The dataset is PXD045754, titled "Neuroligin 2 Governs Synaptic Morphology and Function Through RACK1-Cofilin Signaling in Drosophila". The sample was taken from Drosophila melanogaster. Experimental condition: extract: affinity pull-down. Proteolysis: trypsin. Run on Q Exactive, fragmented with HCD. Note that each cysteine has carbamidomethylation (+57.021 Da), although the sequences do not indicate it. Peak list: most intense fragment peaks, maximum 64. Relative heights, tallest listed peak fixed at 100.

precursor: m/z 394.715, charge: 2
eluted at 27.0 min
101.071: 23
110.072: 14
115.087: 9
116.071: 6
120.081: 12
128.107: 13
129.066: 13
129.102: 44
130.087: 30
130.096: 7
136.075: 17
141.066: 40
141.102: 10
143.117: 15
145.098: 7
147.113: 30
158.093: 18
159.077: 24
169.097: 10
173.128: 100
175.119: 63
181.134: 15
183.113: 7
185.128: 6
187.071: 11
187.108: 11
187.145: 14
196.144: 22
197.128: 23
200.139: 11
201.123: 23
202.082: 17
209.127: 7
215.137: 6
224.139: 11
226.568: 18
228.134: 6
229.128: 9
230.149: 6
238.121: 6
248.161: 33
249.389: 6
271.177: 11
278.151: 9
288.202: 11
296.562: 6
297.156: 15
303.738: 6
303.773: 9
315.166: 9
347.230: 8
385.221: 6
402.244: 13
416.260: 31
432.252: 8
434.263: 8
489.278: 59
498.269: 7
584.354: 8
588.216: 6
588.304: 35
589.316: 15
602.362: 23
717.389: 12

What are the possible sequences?
ADLSNIR - 0.99

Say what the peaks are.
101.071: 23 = ?
110.072: 14 = ?
115.087: 9 = ?
116.071: 6 = ?
120.081: 12 = ?
128.107: 13 = ?
129.066: 13 = ?
129.102: 44 = ?
130.087: 30 = ?
130.096: 7 = ?
136.075: 17 = ?
141.066: 40 = ?
141.102: 10 = ?
143.117: 15 = ?
145.098: 7 = ?
147.113: 30 = ?
158.093: 18 = y1-17
159.077: 24 = a2
169.097: 10 = ?
173.128: 100 = ?
175.119: 63 = y1
181.134: 15 = ?
183.113: 7 = ?
185.128: 6 = ?
187.071: 11 = b2
187.108: 11 = ?
187.145: 14 = ?
196.144: 22 = ?
197.128: 23 = ?
200.139: 11 = ?
201.123: 23 = ?
202.082: 17 = ?
209.127: 7 = ?
215.137: 6 = ?
224.139: 11 = ?
226.568: 18 = ?
228.134: 6 = ?
229.128: 9 = ?
230.149: 6 = ?
238.121: 6 = ?
248.161: 33 = ?
249.389: 6 = ?
271.177: 11 = y2-17
278.151: 9 = ?
288.202: 11 = y2
296.562: 6 = ?
297.156: 15 = LSN-18 internal
303.738: 6 = ?
303.773: 9 = ?
315.166: 9 = LSN internal
347.230: 8 = ?
385.221: 6 = y3-17
402.244: 13 = y3
416.260: 31 = ?
432.252: 8 = ?
434.263: 8 = ?
489.278: 59 = y4
498.269: 7 = ?
584.354: 8 = y5-18
588.216: 6 = ?
588.304: 35 = ?
589.316: 15 = ?
602.362: 23 = y5
717.389: 12 = y6